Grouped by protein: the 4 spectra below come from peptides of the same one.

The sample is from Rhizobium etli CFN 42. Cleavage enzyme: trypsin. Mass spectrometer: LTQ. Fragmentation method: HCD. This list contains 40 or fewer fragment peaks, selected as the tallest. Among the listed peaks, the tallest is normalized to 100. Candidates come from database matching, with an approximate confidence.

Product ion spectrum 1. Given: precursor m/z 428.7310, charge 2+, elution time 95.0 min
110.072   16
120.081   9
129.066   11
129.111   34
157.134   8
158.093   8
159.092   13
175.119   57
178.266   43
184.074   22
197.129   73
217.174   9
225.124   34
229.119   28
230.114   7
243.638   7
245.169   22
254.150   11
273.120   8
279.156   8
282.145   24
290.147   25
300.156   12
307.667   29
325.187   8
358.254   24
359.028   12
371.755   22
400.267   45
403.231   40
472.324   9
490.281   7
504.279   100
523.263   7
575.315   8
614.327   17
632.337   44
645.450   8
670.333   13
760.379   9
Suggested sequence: [-17.0265]-QIGATLDR
Reliability: very strong
Fragment matches:
175.12 → y1
290.15 → y2
403.23 → y3
504.28 → y4
575.32 → y5
632.34 → y6
225.12 → b2
282.15 → b3
158.09 → y1-NH3
273.12 → y2-NH3
243.64 → y4-H2O 2+
279.16 → y5-H2O 2+
614.33 → y6-H2O
307.67 → y6-H2O 2+
197.13 → a2
254.15 → a3
129.07 → int(GA)
229.12 → int(LD)
230.11 → int(GAT)

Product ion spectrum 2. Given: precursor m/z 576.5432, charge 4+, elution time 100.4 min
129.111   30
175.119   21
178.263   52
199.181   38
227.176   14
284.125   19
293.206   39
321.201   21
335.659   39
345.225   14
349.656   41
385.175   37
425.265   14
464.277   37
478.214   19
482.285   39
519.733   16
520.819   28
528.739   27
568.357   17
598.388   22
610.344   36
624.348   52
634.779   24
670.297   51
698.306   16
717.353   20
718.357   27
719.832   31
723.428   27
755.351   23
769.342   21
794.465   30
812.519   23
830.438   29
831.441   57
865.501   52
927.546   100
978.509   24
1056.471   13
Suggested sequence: MRGESHAWTPDAVAALQHAVR
Reliability: very strong
Fragment matches:
175.12 → y1
345.23 → y3
482.29 → y4
610.34 → y5
723.43 → y6
794.47 → y7
865.50 → y8
624.35 → y12 2+
698.31 → b6
349.66 → b6 2+
769.34 → b7
385.18 → b7 2+
478.21 → b8 2+
1056.47 → b9
528.74 → b9 2+
634.78 → b11 2+
670.30 → b12 2+
719.83 → b13 2+
755.35 → b14 2+
464.28 → y4-H2O
519.73 → b9-H2O 2+
284.13 → int(PDA)

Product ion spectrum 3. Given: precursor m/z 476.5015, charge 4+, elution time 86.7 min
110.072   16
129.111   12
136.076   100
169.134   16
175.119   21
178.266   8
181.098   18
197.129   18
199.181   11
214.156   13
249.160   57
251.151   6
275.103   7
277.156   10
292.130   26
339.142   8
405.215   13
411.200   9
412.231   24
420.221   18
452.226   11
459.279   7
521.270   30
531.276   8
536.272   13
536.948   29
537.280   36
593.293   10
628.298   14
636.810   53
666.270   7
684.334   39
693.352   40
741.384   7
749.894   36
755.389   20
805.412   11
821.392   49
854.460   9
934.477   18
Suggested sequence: LYQLISNHLHYTGSTR
Reliability: very strong
Fragment matches:
175.12 → y1
420.22 → y4
521.27 → y5
684.33 → y6
821.39 → y7
411.20 → y7 2+
934.48 → y8
536.27 → y9 2+
593.29 → y10 2+
636.81 → y11 2+
693.35 → y12 2+
749.89 → y13 2+
277.16 → b2
405.22 → b3
628.30 → y11-NH3 2+
741.38 → y13-NH3 2+
805.41 → b14-H2O 2+
249.16 → a2
251.15 → int(HL)
292.13 → int(YQ)
339.14 → int(SNH)
452.23 → int(ISNH)
110.07 → immonium H
136.08 → immonium Y

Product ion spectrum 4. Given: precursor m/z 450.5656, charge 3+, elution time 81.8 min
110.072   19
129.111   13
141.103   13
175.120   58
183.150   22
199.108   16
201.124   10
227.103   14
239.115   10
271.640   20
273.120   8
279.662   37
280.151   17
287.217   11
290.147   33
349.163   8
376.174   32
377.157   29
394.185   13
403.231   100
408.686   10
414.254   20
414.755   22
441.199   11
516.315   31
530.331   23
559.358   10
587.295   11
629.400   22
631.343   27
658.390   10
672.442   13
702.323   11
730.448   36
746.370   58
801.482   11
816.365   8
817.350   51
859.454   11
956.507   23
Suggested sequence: QQHPIDDILDR
Reliability: very strong
Fragment matches:
175.12 → y1
290.15 → y2
403.23 → y3
516.32 → y4
631.34 → y5
746.37 → y6
859.45 → y7
956.51 → y8
394.19 → b3
273.12 → y2-NH3
239.12 → b2-H2O
376.17 → b3-H2O
377.16 → b3-NH3
587.30 → b5-NH3
702.32 → b6-NH3
816.37 → b7-H2O
817.35 → b7-NH3
408.69 → b7-H2O 2+
441.20 → int(PIDD)
110.07 → immonium H

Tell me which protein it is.
Glutamate synthase [NADPH] large chain (gltB, Q2K4B4).